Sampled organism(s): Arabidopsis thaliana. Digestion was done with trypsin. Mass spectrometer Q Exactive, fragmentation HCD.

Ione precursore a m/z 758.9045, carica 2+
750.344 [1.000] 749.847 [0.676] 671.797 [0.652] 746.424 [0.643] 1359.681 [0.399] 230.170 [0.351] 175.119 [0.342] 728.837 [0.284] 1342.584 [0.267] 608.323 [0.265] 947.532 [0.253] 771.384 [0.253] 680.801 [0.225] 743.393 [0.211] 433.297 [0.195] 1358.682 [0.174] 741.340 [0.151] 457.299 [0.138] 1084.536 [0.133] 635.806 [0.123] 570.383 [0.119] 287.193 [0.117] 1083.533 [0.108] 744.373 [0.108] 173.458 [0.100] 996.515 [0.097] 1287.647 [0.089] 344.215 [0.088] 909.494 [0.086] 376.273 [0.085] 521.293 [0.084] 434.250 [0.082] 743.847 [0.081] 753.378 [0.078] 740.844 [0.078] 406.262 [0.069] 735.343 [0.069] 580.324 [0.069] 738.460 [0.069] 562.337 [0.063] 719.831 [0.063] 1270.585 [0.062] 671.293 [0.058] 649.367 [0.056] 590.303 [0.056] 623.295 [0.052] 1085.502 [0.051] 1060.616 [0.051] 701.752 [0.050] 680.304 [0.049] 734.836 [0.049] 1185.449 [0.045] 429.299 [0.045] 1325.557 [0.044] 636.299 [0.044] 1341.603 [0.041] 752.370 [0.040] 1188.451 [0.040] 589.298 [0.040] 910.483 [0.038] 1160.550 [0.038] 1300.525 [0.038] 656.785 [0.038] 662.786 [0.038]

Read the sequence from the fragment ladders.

Neutral mass 1515.794 Da (precursor m/z 758.9045, 2+).

Reading the y ions from the C-terminus, with water plus a proton (19.018) as the start:
y1 376.273: +357.255 = K(+229.16)
y2 433.297: +57.024 = G
y3 562.337: +129.040 = E
y4 649.367: +87.030 = S
y5 746.424: +97.057 = P
y6 909.494: +163.070 = Y
y7 996.515: +87.021 = S
y8 1083.533: +87.018 = S
Step from the final y ion to the whole peptide (MH+): 433.27 = a mass that would fit F + G, after taking off the terminal +229.16

We read the b series from the N-terminus, starting from a proton (1.007):
b1 287.193: +286.186 = G with the terminal +229.16
b3 521.293: +234.100 = a mass that would fit A + Y, or F + S, or H + P
b4 608.323: +87.030 = S
b5 771.384: +163.061 = Y

From b 287.193, y 1083.533 and the neutral mass: 147.08 = F

(tmt)-GFSSYPSEGK(tmt) matches; calculated mass 1515.798 Da.

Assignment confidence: 99%
Ions assigned: 376.27 y1 +K(tmt); 433.30 y2 +G; 562.34 y3 +E; 649.37 y4 +S; 746.42 y5 +P; 909.49 y6 +Y; 996.52 y7 +S; 1083.53 y8 +S; 287.19 b1 +(tmt)-G; 521.29 b3 +FS; 608.32 b4 +S; 771.38 b5 +Y; 1084.54 b8 +PSE; 590.30 b4-H2O; 753.38 b5-H2O; 406.26 a2; 580.32 a4; 743.39 a5; 230.17 whole tag